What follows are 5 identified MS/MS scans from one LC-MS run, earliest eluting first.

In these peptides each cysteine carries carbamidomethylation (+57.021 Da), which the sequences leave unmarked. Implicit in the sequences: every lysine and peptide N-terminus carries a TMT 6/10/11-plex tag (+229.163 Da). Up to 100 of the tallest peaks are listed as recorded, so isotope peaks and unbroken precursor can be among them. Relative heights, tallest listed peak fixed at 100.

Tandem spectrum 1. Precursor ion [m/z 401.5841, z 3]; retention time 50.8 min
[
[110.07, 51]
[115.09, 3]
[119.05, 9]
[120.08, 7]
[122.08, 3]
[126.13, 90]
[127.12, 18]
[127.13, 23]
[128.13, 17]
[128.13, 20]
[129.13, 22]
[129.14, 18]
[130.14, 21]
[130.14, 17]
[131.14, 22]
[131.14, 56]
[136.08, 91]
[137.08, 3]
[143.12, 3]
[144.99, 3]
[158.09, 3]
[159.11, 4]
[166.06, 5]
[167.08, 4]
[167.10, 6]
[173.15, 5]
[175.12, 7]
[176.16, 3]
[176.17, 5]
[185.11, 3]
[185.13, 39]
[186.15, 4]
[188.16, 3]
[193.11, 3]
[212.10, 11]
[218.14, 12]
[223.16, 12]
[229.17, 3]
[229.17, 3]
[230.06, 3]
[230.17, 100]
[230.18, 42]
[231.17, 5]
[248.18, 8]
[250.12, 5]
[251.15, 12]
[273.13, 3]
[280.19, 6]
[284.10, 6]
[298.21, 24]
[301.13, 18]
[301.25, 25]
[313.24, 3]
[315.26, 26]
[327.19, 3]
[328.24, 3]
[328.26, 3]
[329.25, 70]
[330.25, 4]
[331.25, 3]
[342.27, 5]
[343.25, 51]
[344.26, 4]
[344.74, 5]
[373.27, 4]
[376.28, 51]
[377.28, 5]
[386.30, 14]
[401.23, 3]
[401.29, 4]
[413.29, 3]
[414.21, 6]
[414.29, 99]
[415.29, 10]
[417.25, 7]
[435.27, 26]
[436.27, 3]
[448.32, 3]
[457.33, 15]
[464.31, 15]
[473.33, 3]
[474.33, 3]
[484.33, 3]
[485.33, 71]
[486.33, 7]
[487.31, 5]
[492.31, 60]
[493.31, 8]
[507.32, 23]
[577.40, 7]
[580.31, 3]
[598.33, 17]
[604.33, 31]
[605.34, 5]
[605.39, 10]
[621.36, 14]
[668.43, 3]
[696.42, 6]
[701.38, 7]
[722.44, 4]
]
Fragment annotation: reporter ion = 126.13 | reporter ion = 127.12 | reporter ion = 127.13 | reporter ion = 128.13 | reporter ion = 128.13 | reporter ion = 129.13 | reporter ion = 129.14 | reporter ion = 130.14 | reporter ion = 130.14 | reporter ion = 131.14 | reporter ion = 131.14 | cleaved tag = 230.17 | cleaved tag isotope = 231.17 | a1 = 315.26 | b1 = 343.25 | b1 isotope = 344.26 | y1 = 376.28 | y1 isotope = 377.28 | a2 = 386.30 | b2 = 414.29 | b2 isotope = 415.29 | a3 = 457.33 | b3 = 485.33 | b3 isotope = 486.33 | y2 = 507.32 | y3-NH3 = 604.33 | y3-NH3 isotope = 605.34 | y3 = 621.36 | a5 = 668.43 | b5 = 696.42 | y4-NH3 = 701.38
Top candidate: IAAPNMK, confident, 98%
Elemental formula: C48[13C]8H97N11[15N]2O13S

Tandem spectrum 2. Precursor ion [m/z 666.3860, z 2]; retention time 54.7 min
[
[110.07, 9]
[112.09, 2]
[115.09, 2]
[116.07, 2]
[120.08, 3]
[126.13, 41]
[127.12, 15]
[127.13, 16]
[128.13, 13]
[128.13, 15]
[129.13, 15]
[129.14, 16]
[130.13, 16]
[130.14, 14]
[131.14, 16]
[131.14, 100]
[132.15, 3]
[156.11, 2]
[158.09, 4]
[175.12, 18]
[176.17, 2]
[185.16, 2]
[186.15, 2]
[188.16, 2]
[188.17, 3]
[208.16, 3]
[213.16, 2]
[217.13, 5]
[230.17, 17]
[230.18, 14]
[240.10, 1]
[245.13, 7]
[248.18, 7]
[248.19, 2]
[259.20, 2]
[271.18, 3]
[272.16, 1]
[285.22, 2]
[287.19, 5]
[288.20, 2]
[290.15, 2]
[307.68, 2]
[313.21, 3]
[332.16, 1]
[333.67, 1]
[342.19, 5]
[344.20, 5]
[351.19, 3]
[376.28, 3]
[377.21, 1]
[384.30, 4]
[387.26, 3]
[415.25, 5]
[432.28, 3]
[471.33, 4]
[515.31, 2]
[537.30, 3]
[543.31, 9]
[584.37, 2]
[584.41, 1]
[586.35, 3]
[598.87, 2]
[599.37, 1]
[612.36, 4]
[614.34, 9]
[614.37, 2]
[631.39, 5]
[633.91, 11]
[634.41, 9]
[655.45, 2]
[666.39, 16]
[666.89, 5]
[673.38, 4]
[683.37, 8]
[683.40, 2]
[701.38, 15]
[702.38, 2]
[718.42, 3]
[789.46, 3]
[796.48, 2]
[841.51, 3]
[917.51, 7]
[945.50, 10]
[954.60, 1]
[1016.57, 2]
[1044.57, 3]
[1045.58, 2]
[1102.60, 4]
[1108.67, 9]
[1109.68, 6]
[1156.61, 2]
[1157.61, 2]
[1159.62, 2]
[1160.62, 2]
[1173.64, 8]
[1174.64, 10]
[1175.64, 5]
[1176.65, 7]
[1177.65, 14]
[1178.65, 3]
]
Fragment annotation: imm(R-NH3) = 112.09 | imm(F) = 120.08 | reporter ion = 126.13 | reporter ion = 127.12 | reporter ion = 127.13 | reporter ion = 128.13 | reporter ion = 128.13 | reporter ion = 129.13 | reporter ion = 129.14 | reporter ion = 130.13 | reporter ion = 130.14 | reporter ion = 131.14 | reporter ion = 131.14 | reporter ion isotope = 132.15 | y1-NH3 = 158.09 | y1 = 175.12 | cleaved tag = 230.17 | a1 = 259.20 | y2-NH3 = 271.18 | b1 = 287.19 | y2 = 288.20 | int(SPF) = 332.16 | int(PFV) = 344.20 | a2 = 387.26 | b2 = 415.25 | a3 = 515.31 | b3 = 543.31 | a4 = 586.35 | b4 = 614.34 | y5-NH3 = 614.37 | y5 = 631.39 | prec 2+ = 666.39 | prec 2+ isotope = 666.89 | a5 = 673.38 | b5-H2O = 683.37 | b5 = 701.38 | b5 isotope = 702.38 | y6 = 718.42 | y7 = 789.46 | a7 = 917.51 | b7 = 945.50 | a8 = 1016.57 | b8 = 1044.57 | b8 isotope = 1045.58
Top candidate: GQQASPFVLR, confident, 99%
Elemental formula: C57[13C]4H99N16[15N]O16

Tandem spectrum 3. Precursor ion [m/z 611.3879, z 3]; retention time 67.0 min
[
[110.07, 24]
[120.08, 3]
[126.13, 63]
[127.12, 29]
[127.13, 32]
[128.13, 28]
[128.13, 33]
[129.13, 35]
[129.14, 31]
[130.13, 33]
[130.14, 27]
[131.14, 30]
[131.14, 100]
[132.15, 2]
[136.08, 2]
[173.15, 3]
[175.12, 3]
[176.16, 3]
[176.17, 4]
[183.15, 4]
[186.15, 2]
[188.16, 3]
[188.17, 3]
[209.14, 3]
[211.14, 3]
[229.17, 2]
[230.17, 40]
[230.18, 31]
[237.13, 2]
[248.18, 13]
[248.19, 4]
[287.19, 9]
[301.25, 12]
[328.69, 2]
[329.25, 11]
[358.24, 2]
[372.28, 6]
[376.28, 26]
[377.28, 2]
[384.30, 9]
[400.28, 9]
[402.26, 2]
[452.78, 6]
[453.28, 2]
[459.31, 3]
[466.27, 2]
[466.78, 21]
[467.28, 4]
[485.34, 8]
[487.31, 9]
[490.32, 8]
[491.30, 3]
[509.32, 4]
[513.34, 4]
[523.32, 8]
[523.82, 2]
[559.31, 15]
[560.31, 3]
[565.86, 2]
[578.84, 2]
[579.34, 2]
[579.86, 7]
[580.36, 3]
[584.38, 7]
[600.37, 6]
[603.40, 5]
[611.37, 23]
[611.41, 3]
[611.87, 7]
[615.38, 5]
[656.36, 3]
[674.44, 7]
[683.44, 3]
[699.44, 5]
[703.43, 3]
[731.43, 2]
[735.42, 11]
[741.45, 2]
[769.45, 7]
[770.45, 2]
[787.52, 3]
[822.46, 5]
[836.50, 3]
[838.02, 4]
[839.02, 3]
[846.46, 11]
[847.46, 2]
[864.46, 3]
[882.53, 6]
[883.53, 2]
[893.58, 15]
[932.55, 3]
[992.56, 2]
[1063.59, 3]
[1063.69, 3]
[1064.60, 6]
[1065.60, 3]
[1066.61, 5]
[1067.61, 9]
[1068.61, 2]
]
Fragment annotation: reporter ion = 126.13 | reporter ion = 127.12 | reporter ion = 127.13 | reporter ion = 128.13 | reporter ion = 128.13 | reporter ion = 129.13 | reporter ion = 129.14 | reporter ion = 130.13 | reporter ion = 130.14 | reporter ion = 131.14 | reporter ion = 131.14 | reporter ion isotope = 132.15 | cleaved tag = 230.17 | y1 = 376.28 | y1 isotope = 377.28 | b3 2+ = 402.26 | b4 2+ = 466.78 | b4 2+ isotope = 467.28 | y2 = 490.32 | b5 2+ = 523.32 | b5 2+ isotope = 523.82 | b6 2+ = 579.86 | b6 2+ isotope = 580.36 | y3 = 603.40 | b7 2+ = 615.38 | y4 = 674.44 | y5 = 787.52 | b4 = 932.55
Top candidate: SKEEILAINK, fairly confident, 90%
Elemental formula: C74[13C]12H149N16[15N]3O23

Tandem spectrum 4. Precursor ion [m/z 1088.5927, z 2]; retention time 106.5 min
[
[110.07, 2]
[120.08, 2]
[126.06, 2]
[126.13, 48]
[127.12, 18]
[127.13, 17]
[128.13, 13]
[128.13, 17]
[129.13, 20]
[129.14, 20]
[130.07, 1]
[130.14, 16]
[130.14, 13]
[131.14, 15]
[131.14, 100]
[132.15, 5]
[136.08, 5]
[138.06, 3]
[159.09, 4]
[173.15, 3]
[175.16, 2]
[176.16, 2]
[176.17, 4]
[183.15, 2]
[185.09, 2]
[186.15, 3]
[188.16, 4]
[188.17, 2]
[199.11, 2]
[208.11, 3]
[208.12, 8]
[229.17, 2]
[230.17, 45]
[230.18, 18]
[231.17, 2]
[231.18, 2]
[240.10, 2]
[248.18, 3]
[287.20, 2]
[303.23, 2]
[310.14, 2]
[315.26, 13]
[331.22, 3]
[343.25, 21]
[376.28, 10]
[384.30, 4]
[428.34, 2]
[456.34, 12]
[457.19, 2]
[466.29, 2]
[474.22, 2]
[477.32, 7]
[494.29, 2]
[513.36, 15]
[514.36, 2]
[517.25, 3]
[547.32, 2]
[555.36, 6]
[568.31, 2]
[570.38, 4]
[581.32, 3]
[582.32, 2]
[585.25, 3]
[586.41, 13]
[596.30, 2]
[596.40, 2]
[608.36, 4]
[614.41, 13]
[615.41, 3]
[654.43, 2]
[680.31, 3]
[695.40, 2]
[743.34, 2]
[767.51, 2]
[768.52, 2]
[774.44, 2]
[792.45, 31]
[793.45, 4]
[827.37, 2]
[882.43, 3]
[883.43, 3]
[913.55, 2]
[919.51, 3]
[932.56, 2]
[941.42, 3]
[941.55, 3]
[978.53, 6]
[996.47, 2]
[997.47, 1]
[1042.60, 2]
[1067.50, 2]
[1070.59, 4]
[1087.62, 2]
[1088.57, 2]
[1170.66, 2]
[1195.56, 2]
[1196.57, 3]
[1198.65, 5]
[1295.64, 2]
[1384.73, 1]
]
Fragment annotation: reporter ion = 126.13 | reporter ion = 127.12 | reporter ion = 127.13 | reporter ion = 128.13 | reporter ion = 128.13 | reporter ion = 129.13 | reporter ion = 129.14 | reporter ion = 130.14 | reporter ion = 130.14 | reporter ion = 131.14 | reporter ion = 131.14 | reporter ion isotope = 132.15 | imm(W) = 159.09 | cleaved tag = 230.17 | cleaved tag isotope = 231.17 | a1 = 315.26 | b1 = 343.25 | y1 = 376.28 | a2 = 428.34 | b2 = 456.34 | int(PTEE) = 457.19 | y2 = 477.32 | b3 = 513.36 | b3 isotope = 514.36 | int(PTEEQ) = 585.25 | a4 = 586.41 | b4-H2O = 596.40 | y3 = 608.36 | b4 = 614.41 | b4 isotope = 615.41 | y4 = 695.40 | y5-H2O = 774.44 | y5 = 792.45 | y5 isotope = 793.45 | a7 = 913.55 | b7 = 941.55 | y6 = 978.53 | a8 = 1042.60 | b8 = 1070.59 | a9 = 1170.66 | b9 = 1198.65 | b10 = 1384.73
Top candidate: LLGTPTEEQWPSMTK, confident, 99%
Elemental formula: C92[13C]8H160N20[15N]2O29S

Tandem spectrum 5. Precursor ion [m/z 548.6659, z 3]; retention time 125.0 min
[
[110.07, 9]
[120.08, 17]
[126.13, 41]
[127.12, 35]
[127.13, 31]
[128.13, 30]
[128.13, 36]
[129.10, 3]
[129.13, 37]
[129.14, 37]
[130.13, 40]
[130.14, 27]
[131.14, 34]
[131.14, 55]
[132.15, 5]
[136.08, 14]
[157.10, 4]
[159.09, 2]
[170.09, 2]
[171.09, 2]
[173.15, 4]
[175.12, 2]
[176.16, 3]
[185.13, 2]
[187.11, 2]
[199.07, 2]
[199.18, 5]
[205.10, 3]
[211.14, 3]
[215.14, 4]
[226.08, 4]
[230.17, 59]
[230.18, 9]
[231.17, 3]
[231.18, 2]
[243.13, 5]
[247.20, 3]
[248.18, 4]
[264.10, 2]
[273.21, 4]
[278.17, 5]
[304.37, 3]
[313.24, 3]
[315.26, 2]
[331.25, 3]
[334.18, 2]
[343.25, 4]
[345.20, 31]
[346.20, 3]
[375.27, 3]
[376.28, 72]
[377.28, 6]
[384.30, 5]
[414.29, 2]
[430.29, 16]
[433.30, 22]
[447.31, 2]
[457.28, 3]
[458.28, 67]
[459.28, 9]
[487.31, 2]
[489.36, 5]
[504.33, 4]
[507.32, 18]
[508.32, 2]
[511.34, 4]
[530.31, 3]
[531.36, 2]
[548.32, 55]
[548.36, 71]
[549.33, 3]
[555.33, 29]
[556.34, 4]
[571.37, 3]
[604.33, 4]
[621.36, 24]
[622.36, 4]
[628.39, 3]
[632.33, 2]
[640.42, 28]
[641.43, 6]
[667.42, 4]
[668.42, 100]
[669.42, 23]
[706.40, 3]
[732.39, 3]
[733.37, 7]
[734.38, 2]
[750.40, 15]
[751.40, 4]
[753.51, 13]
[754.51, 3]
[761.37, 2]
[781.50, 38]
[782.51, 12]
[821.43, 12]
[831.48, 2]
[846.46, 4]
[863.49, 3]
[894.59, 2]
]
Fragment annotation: reporter ion = 126.13 | reporter ion = 127.12 | reporter ion = 127.13 | reporter ion = 128.13 | reporter ion = 128.13 | reporter ion = 129.13 | reporter ion = 129.14 | reporter ion = 130.13 | reporter ion = 130.14 | reporter ion = 131.14 | reporter ion = 131.14 | reporter ion isotope = 132.15 | int(LP) = 211.14 | int(IE-CO) = 215.14 | cleaved tag = 230.17 | cleaved tag isotope = 231.17 | int(IE) = 243.13 | b1 = 345.20 | b1 isotope = 346.20 | y1 = 376.28 | y1 isotope = 377.28 | a2 = 430.29 | b2 = 458.28 | b2 isotope = 459.28 | y2 = 507.32 | y2 isotope = 508.32 | b3 = 555.33 | b3 isotope = 556.34 | y3-NH3 = 604.33 | y3 = 621.36 | y3 isotope = 622.36 | a4 = 640.42 | a4 isotope = 641.43 | b4 = 668.42 | b4 isotope = 669.42 | y4-H2O = 732.39 | y4-NH3 = 733.37 | y4-NH3 isotope = 734.38 | y4 = 750.40 | y4 isotope = 751.40 | a5 = 753.51 | a5 isotope = 754.51 | b5 = 781.50 | b5 isotope = 782.51 | y5-NH3 = 846.46 | y5 = 863.49 | b6 = 894.59
Top candidate: DLPLLIENMK, confident, 99%
Elemental formula: C69[13C]8H132N14[15N]2O20S

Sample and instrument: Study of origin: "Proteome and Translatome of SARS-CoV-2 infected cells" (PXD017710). Sample species: Homo sapiens. Experimental condition: run type: fraction series; material: cells; fraction: 6. Enzyme: trypsin. Acquisition details: instrument Q Exactive HF, fragmentation HCD.